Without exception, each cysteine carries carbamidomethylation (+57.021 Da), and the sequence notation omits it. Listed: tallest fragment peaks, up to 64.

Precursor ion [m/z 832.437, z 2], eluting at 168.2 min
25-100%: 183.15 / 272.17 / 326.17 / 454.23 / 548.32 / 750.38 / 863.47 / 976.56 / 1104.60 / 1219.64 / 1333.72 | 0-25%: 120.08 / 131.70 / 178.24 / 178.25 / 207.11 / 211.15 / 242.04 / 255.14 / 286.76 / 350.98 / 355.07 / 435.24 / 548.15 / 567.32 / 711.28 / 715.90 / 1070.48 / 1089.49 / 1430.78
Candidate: FSPLDQILSDIYPR
Estimated confidence: near certain, 99%
PTMs: none | Chemical formula: C77H118N18O23 | Calculated monoisotopic mass: 1662.8617 Da | Backbone bonds with an ion: 8 of 13 | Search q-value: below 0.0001 | Protein match: Yeast SEC homolog (sec-24.2, Q23368) | Residues: 831-844 | Neutral mass: 1662.859 Da | Order not fixed by the main ion series: F1-L4, S9-D10, P13-R14
Ion assignments:
120.08  imm F
183.15  internal PL-CO
207.11  a(2)+
211.15  internal PL
255.14  y(2)-NH3+
272.17  y(2)+
326.17  internal PLD
435.24  y(3)+
454.23  internal PLDQ
548.32  y(4)+
750.38  y(6)+
863.47  y(7)+
976.56  y(8)+
1104.60  y(9)+
1219.64  y(10)+

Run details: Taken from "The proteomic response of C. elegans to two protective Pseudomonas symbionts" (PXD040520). The sample originates from Caenorhabditis elegans. Experimental condition: material: whole body; genotype: wild type; treatment: Pseudomonas lurida MYb11; time: 12 h post L4 (young adult); medium: peptone-free medium plates. Enzyme used for proteolysis: trypsin. These are HCD spectra acquired on Orbitrap Fusion Lumos.